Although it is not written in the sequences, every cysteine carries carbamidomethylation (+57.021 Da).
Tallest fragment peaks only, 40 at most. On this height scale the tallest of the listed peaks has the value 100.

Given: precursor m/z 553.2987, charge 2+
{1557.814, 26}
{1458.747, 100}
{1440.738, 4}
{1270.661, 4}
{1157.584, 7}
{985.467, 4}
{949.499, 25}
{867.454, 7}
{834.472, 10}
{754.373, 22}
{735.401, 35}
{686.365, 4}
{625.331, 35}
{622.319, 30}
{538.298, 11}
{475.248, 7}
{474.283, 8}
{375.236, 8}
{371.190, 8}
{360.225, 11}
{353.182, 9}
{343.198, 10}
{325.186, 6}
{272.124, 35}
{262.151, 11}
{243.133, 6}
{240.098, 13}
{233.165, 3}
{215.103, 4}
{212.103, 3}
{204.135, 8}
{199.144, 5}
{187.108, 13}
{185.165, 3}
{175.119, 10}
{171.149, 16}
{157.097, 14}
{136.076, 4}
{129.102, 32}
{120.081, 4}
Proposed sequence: GVDVIFDGVGK
Confidence in the match: 99%
Monoisotopic mass: 1104.5815 Da | Precursor mass error: +1.2 ppm | Species: Sordaria macrospora | Residues the ladder does not order: G1-V2, G8-V9, G10-K11
Peak labels:
{1557.814, 26} "none"
{1458.747, 100} "none"
{1440.738, 4} "none"
{1270.661, 4} "none"
{1157.584, 7} "none"
{985.467, 4} "none"
{949.499, 25} "y9+"
{867.454, 7} "none"
{834.472, 10} "y8+"
{754.373, 22} "none"
{735.401, 35} "y7+"
{686.365, 4} "none"
{625.331, 35} "none"
{622.319, 30} "y6+"
{538.298, 11} "none"
{475.248, 7} "y5+"
{474.283, 8} "none"
{375.236, 8} "none"
{371.190, 8} "b4+"
{360.225, 11} "y4+"
{353.182, 9} "b4-H2O+"
{343.198, 10} "y4-NH3+"
{325.186, 6} "none"
{272.124, 35} "b3+"
{262.151, 11} "none"
{243.133, 6} "none"
{240.098, 13} "none"
{233.165, 3} "none"
{215.103, 4} "int. VD"
{212.103, 3} "none"
{204.135, 8} "y2+"
{199.144, 5} "none"
{187.108, 13} "y2-NH3+"
{185.165, 3} "none"
{175.119, 10} "none"
{171.149, 16} "none"
{157.097, 14} "b2+"
{136.076, 4} "none"
{129.102, 32} "a2+"
{120.081, 4} "F immonium"

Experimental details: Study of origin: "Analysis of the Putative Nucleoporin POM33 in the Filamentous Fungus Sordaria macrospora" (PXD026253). The sample was sourced from Sordaria macrospora. Sample details: material: mycelium; medium: biomalt maize medium (BMM), liquid; time: 3 days growth; extract: anti-TagRFP-T pulldown, in-gel tryptic digest. For digestion, trypsin was used. Mass spectrometer used: Q Exactive HF. Processing: isotope clusters collapsed and converted to charge 1; other peaks left as measured.